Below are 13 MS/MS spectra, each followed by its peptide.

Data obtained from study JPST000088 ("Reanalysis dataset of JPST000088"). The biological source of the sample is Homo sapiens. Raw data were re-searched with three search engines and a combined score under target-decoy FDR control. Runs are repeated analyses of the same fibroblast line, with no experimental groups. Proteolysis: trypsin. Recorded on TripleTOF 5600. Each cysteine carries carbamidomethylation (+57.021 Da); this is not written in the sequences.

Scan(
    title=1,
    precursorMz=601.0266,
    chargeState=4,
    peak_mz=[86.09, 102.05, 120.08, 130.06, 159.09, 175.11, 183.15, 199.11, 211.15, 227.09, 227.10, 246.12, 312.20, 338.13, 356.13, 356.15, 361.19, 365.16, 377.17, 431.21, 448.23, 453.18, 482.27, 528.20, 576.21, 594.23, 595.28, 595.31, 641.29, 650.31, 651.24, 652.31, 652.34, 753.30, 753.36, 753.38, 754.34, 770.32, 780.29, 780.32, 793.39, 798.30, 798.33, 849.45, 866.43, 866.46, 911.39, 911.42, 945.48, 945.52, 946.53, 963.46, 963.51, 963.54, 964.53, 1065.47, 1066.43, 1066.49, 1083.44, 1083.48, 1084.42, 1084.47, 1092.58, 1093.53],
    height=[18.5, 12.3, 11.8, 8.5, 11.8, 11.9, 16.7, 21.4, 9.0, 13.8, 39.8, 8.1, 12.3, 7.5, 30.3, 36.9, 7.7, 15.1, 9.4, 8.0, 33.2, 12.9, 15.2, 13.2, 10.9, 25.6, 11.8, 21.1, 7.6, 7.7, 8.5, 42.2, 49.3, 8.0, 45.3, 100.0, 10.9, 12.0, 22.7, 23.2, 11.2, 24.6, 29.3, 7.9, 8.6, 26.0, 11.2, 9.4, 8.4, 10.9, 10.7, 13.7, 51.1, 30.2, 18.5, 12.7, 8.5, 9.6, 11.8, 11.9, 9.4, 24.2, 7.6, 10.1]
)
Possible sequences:
1) ESGHSNWLGDPEEPLTGFSWR, probability 90%
Matched intensity: 32%
Cleavages seen: 9 of 20
Ions assigned: imm(L/I) = 86.09, y3-NH3 = 431.21, y3 = 448.23, b6-H2O = 594.23, y4 = 595.31, y5 = 652.31, y6 = 753.36, b7-H2O = 780.29, y14-H2O^2 = 793.39, b7 = 798.33, y7 = 866.46, b8 = 911.39, y8-H2O = 945.48, y8 = 963.51, b10-NH3 = 1066.43, b10 = 1083.44

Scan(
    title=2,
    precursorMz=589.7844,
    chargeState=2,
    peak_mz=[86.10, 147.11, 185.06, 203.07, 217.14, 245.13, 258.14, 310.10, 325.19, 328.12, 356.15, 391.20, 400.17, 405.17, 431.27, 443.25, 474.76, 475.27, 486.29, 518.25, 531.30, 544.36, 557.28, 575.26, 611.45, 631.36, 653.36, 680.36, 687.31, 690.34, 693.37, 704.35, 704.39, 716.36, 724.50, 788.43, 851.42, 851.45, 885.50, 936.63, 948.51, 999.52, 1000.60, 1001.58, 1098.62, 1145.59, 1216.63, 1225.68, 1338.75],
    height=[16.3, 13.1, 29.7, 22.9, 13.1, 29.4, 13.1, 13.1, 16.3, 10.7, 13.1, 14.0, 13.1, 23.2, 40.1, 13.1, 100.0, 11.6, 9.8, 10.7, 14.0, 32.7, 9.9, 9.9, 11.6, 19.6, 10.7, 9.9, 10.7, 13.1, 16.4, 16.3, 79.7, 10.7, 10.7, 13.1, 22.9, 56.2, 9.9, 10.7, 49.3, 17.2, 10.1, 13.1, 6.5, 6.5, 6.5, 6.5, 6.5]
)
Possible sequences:
1) DDPFCIGNLK, probability 90%
Matched intensity: 45%
Cleavages seen: 5 of 9
Ions assigned: imm(L/I) = 86.10, a2 = 203.07, b3-H2O = 310.10, b3 = 328.12, y4 = 431.27, y8^2 = 474.76, y5 = 544.36, y6 = 704.39, y7 = 851.45, y8 = 948.51

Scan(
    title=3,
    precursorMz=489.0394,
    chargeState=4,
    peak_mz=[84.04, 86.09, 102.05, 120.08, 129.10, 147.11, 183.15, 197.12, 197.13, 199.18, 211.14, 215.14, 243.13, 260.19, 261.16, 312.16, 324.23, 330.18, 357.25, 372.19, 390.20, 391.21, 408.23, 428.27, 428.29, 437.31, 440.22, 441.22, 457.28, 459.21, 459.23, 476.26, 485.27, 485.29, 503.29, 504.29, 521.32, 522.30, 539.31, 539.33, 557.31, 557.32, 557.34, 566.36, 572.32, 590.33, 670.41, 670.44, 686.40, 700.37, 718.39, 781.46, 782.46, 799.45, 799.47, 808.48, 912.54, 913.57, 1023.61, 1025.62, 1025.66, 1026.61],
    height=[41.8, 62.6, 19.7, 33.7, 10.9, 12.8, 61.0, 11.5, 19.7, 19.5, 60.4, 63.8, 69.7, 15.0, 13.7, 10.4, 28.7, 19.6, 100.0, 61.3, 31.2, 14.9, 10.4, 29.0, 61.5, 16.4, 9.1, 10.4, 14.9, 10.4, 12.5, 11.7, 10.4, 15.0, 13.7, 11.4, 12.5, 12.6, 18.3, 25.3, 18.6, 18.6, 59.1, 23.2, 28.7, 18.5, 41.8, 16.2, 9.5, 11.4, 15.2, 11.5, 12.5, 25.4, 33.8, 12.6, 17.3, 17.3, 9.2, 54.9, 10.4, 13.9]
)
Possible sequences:
1) EIFLSQPILLELEAPLK, probability 99%
Matched intensity: 63%
Cleavages seen: 13 of 16
Ions assigned: imm(E-H2O) = 84.04, imm(L/I) = 86.09, imm(F) = 120.08, y1-H2O = 129.10, y1 = 147.11, internal PI = 211.14, a2 = 215.14, b2 = 243.13, internal IF = 261.16, y3 = 357.25, b3-H2O = 372.19, b3 = 390.20, y4 = 428.29, internal PILL = 437.31, b4 = 503.29, y5-H2O = 539.31, y5 = 557.34, internal PILLE = 566.36, b5-H2O = 572.32, b5 = 590.33, y6 = 670.41, b6-H2O = 700.37, b6 = 718.39, y14^2 = 782.46, y7 = 799.45, y8 = 912.54, b9-H2O = 1023.61, y9 = 1025.62

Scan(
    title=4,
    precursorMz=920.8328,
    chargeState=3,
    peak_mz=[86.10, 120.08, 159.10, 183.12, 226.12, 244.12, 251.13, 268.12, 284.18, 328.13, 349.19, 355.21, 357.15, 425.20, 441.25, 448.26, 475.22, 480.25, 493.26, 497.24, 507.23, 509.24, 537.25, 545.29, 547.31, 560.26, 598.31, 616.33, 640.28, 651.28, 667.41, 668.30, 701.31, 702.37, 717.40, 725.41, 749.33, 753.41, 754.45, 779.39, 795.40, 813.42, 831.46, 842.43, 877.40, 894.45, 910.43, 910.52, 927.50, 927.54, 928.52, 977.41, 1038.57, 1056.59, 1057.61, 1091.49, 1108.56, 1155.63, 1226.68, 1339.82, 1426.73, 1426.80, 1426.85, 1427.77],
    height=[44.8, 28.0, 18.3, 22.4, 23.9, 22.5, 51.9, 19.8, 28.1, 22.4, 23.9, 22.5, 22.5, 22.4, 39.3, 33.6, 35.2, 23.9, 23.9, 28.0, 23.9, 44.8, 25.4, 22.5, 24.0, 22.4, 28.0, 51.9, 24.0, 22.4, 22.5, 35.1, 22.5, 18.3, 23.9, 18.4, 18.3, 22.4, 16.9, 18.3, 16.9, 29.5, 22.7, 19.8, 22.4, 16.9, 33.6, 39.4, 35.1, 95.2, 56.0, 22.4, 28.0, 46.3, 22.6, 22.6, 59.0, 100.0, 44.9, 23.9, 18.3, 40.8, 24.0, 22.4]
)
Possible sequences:
1) MFQNFPTELLLSLAVEPLTANFHK, probability 90%
Matched intensity: 28%
Cleavages seen: 7 of 23
Ions assigned: imm(L/I) = 86.10, imm(F) = 120.08, a2 = 251.13, y2 = 284.18, internal PTEL = 441.25, y4 = 545.29, y5 = 616.33, b5-NH3 = 651.28, internal PTELLL = 667.41, b5 = 668.30, y10 = 1155.63, y11 = 1226.68, y13 = 1426.80

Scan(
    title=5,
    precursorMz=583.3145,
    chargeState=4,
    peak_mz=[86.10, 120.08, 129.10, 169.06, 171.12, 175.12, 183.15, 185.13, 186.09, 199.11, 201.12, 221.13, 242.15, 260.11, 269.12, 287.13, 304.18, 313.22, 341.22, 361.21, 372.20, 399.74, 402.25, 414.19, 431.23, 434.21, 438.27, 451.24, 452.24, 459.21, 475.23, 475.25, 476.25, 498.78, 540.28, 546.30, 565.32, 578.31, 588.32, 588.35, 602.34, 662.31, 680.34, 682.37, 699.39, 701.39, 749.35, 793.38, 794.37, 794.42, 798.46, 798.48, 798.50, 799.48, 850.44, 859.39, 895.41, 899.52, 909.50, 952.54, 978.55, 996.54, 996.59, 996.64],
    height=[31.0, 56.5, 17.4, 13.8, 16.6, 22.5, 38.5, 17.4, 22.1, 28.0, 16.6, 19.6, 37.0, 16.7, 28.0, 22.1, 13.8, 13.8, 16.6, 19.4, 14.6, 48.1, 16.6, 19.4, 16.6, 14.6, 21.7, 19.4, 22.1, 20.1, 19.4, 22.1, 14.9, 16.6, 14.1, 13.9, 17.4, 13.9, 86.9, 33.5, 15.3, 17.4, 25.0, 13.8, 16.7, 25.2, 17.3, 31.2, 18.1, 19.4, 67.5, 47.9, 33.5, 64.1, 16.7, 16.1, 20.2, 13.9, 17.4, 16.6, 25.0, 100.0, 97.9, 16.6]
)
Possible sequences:
1) GQTVTFTCVAIGVPTPIINWR, probability 90%
Matched intensity: 31%
Cleavages seen: 8 of 20
Ions assigned: imm(L/I) = 86.10, imm(F) = 120.08, y1 = 175.12, b2 = 186.09, internal AIG = 242.15, b3-H2O = 269.12, b3 = 287.13, y6^2 = 399.74, internal PIIN = 438.27, y8^2 = 498.78, y4 = 588.32, y6 = 798.46, b8 = 895.41, y7 = 899.52, y8-H2O = 978.55

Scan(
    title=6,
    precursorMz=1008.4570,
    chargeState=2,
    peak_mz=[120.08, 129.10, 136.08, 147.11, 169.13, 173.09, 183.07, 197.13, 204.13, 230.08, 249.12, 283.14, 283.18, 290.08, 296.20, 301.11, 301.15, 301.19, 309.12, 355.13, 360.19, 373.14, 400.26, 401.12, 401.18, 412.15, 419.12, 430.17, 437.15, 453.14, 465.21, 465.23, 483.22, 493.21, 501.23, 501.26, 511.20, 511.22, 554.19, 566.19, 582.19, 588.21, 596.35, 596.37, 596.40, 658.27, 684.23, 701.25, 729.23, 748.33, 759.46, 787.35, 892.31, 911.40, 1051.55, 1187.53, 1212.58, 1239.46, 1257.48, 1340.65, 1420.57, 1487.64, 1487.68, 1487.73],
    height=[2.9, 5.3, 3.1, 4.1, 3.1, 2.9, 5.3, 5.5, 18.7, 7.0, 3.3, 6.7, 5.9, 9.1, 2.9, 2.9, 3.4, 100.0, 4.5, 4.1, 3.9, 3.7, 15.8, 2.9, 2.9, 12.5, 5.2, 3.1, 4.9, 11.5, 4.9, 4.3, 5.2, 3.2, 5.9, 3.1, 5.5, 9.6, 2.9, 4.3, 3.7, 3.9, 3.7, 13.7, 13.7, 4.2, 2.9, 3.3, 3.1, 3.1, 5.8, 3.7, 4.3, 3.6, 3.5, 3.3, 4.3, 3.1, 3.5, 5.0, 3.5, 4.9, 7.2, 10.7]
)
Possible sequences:
1) EAGDGVFECEYYPVVPGK, probability 99%
Matched intensity: 63%
Cleavages seen: 9 of 17
Ions assigned: imm(F) = 120.08, y1-H2O = 129.10, imm(Y) = 136.08, y1 = 147.11, a2 = 173.09, b2-H2O = 183.07, internal PV = 197.13, y2 = 204.13, internal GDG = 230.08, y3-H2O = 283.18, internal EC = 290.08, internal AGDG = 301.11, y3 = 301.19, b4-H2O = 355.13, internal YPV = 360.19, b4 = 373.14, y4 = 400.26, b5-H2O = 412.15, internal CEY = 453.14, b6-H2O = 511.22, internal FECE = 566.19, internal ECEY = 582.19, y6 = 596.37, b7-H2O = 658.27, y9 = 1051.55, b11-H2O = 1239.46, b11 = 1257.48, y12 = 1487.68

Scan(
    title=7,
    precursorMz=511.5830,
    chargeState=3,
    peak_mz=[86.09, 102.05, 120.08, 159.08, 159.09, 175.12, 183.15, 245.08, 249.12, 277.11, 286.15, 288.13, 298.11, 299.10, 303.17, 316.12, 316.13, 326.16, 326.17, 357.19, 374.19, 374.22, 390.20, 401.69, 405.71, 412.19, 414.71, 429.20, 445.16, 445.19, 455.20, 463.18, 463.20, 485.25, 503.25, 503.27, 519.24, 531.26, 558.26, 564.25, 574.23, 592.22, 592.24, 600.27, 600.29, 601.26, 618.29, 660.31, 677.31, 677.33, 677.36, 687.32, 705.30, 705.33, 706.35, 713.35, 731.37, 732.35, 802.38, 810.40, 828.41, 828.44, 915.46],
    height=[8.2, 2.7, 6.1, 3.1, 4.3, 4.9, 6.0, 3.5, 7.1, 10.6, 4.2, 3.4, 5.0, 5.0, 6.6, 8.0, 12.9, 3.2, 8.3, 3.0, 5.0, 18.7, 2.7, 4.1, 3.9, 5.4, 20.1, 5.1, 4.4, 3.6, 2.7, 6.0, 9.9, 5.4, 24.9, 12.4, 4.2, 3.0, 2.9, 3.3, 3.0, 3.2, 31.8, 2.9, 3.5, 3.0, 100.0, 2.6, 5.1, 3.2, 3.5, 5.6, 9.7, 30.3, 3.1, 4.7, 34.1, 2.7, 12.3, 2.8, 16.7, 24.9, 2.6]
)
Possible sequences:
1) FEWELPLDEAQR, probability 99%
Matched intensity: 70%
Cleavages seen: 8 of 11
Ions assigned: imm(L/I) = 86.09, imm(W) = 159.09, internal DE = 245.08, a2 = 249.12, b2 = 277.11, y2-NH3 = 286.15, internal EW = 316.13, internal PLD = 326.17, y3-NH3 = 357.19, y3 = 374.22, y7-H2O^2 = 405.71, y7^2 = 414.71, b3-H2O = 445.19, b3 = 463.20, y4-H2O = 485.25, y4 = 503.25, b4-H2O = 574.23, b4 = 592.24, y5-H2O = 600.27, y5-NH3 = 601.26, y5 = 618.29, a5 = 677.33, b5-H2O = 687.32, b5 = 705.33, y6-H2O = 713.35, y6 = 731.37, b6 = 802.38, y7-H2O = 810.40, y7 = 828.41, b7 = 915.46

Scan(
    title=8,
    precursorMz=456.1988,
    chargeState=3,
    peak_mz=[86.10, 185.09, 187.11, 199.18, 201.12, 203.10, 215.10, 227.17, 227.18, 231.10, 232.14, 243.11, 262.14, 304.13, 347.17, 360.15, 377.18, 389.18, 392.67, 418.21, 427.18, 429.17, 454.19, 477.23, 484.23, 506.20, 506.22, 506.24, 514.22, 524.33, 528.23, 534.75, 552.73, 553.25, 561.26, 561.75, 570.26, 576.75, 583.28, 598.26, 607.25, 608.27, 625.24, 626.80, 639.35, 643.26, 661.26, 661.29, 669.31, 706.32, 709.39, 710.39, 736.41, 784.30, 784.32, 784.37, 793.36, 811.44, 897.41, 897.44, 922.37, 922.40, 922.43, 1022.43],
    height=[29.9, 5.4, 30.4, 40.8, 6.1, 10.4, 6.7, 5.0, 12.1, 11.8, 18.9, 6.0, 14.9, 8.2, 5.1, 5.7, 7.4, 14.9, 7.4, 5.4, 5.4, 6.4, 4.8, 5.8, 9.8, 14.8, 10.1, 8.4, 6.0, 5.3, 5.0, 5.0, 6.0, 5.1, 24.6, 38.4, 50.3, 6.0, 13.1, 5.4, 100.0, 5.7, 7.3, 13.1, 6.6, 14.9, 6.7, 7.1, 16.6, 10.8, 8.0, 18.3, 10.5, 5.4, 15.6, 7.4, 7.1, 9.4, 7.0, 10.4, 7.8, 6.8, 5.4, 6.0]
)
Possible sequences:
1) DVTEESVTEDDK, probability 99%
Matched intensity: 29%
Cleavages seen: 7 of 11
Ions assigned: a2 = 187.11, b2 = 215.10, y2 = 262.14, y5^2 = 304.13, b4-H2O = 427.18, y4 = 506.20, y10^2 = 576.75, y5 = 607.25, b6-H2O = 643.26, b6 = 661.26, y6 = 706.32, y7 = 793.36, y8 = 922.40

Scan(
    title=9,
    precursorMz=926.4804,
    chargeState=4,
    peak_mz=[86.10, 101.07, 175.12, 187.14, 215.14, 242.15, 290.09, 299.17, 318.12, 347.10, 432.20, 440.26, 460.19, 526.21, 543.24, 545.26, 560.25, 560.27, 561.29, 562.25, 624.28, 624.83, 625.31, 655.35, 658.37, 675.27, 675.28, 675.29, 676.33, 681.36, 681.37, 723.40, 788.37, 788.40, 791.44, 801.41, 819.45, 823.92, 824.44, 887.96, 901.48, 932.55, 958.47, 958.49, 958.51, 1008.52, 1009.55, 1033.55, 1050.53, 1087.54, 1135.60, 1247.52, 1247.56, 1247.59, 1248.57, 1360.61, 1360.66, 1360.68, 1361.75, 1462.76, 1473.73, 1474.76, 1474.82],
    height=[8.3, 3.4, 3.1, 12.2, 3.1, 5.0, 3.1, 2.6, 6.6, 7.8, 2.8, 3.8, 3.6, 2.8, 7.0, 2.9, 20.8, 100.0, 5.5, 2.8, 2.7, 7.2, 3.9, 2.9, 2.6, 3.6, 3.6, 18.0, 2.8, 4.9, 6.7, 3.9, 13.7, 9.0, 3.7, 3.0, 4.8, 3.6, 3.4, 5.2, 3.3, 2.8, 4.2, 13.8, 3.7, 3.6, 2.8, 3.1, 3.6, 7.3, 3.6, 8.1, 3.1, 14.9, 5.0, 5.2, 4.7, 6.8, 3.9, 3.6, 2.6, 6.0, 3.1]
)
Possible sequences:
1) TLPTLQELHLSDNLLGDAGLQLLCEGLLDPQCR, probability 90%
Matched intensity: 52%
Cleavages seen: 12 of 32
Ions assigned: imm(L/I) = 86.10, imm(Q) = 101.07, y1 = 175.12, a2 = 187.14, b2 = 215.14, internal LQ = 242.15, internal GLQ = 299.17, y2-NH3 = 318.12, internal CEG = 347.10, internal LCEG = 460.19, y4-NH3 = 543.24, y4 = 560.27, y10^2 = 624.28, y5 = 675.29, y6 = 788.37, y8 = 958.47, b9 = 1033.55, y9 = 1087.54, y10 = 1247.56, y11 = 1360.66, b13 = 1462.76, y12 = 1473.73

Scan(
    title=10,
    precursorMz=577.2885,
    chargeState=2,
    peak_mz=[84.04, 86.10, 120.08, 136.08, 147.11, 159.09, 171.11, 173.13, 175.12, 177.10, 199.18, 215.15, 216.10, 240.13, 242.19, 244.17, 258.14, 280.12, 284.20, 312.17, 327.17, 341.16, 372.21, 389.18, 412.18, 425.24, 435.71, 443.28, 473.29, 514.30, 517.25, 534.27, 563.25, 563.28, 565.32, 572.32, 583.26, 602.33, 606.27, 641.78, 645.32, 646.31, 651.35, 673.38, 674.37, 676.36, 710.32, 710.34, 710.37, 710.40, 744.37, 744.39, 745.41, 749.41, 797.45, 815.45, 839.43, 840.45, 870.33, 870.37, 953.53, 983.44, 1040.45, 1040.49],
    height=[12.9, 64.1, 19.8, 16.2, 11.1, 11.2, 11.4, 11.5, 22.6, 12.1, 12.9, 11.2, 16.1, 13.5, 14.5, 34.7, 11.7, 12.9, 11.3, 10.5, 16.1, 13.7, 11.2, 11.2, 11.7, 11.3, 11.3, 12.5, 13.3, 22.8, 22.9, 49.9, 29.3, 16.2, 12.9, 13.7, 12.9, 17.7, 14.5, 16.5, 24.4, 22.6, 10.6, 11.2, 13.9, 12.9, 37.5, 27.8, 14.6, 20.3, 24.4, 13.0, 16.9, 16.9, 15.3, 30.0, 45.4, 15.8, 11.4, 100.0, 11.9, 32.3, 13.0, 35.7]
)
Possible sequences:
1) LGLCFSWDR, probability 90%
Matched intensity: 28%
Cleavages seen: 6 of 8
Ions assigned: imm(L/I) = 86.10, imm(F) = 120.08, imm(W) = 159.09, b2 = 171.11, y1 = 175.12, b3 = 284.20, y4 = 563.25, y5 = 710.32, y6 = 870.37, y7 = 983.44, y8 = 1040.45

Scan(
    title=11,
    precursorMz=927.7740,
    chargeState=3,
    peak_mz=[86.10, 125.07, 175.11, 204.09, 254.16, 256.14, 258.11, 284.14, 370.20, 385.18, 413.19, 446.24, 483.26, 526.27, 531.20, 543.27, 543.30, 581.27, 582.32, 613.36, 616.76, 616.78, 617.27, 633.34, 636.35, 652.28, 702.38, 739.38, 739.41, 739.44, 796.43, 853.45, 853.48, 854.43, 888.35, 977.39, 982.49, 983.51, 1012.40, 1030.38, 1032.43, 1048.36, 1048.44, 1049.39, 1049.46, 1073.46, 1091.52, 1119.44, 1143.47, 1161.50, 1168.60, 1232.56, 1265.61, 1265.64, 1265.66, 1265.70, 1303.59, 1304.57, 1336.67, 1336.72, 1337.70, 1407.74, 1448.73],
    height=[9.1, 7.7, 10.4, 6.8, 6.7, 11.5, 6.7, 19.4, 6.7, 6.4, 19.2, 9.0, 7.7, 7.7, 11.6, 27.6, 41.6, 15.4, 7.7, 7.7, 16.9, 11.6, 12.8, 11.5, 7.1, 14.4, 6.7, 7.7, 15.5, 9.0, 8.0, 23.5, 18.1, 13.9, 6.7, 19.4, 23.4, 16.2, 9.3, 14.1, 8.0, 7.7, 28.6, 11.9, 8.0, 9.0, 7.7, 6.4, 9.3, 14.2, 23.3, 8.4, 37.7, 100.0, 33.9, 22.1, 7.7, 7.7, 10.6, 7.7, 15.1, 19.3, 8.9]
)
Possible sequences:
1) AASGEDSTEEALAAAAAPWEGGPVPGVDR, probability 90%
Matched intensity: 41%
Cleavages seen: 15 of 28
Ions assigned: imm(L/I) = 86.10, b2-H2O = 125.07, y4 = 446.24, y5-NH3 = 526.27, b6 = 531.20, y5 = 543.30, y7 = 739.41, y8 = 796.43, y9 = 853.45, b10 = 977.39, y10 = 982.49, b11-H2O = 1030.38, b12-H2O = 1143.47, b12 = 1161.50, y11 = 1168.60, b13 = 1232.56, y12 = 1265.64, b14 = 1303.59, y13 = 1336.67, y14 = 1407.74

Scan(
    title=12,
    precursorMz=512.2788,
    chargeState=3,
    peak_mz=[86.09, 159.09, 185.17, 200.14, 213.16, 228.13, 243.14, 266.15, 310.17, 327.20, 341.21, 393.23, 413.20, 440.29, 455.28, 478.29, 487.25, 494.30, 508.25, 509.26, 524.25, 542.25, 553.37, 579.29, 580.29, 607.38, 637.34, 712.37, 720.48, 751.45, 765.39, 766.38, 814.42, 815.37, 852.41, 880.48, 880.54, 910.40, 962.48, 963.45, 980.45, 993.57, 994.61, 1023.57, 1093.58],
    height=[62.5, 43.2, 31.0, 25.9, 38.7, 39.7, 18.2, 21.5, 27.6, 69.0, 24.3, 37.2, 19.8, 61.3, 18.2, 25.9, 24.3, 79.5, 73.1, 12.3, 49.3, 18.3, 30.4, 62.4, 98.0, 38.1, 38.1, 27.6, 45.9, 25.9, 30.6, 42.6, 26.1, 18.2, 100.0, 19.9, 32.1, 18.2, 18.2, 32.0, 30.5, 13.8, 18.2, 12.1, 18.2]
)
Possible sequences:
1) (pyro)-QSLETICLLLAYK, probability 90%
Matched intensity: 12%
Cleavages seen: 5 of 12
Ions assigned: y4 = 494.30, b5 = 542.25, y5 = 607.38, b7 = 815.37, y7 = 880.48, y8 = 993.57

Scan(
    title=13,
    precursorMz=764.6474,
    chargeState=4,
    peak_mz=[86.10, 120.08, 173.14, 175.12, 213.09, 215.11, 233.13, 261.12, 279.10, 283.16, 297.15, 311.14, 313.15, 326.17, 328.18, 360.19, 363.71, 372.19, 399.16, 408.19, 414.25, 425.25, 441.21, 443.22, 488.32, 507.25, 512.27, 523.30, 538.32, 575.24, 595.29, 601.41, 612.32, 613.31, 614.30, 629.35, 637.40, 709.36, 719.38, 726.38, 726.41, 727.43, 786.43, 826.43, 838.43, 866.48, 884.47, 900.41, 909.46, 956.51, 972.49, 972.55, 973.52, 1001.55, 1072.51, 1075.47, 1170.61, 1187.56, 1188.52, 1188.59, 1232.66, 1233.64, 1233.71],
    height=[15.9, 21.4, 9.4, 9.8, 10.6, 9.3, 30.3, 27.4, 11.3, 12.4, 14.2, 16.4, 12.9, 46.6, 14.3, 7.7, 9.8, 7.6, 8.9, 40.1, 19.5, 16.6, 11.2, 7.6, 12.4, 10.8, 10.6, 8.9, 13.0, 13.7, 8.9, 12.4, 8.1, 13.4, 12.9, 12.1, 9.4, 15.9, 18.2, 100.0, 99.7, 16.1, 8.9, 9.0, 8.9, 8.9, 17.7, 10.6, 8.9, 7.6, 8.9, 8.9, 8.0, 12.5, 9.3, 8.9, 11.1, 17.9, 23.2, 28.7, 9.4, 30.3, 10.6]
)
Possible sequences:
1) IPDWTPQAYDPLDVLVPYFVPNTPAAR, probability 90%
Matched intensity: 35%
Cleavages seen: 12 of 26
Ions assigned: imm(L/I) = 86.10, imm(F) = 120.08, y1 = 175.12, internal PNT = 313.15, b3 = 326.17, y7^2 = 363.71, y4 = 414.25, b5-H2O = 595.29, y6-NH3 = 612.32, b5 = 613.31, y6 = 629.35, internal PLDVLV = 637.40, y7-NH3 = 709.36, y7 = 726.38, b7 = 838.43, b8 = 909.46, y9 = 972.55, b9 = 1072.51, b10 = 1187.56, y11 = 1232.66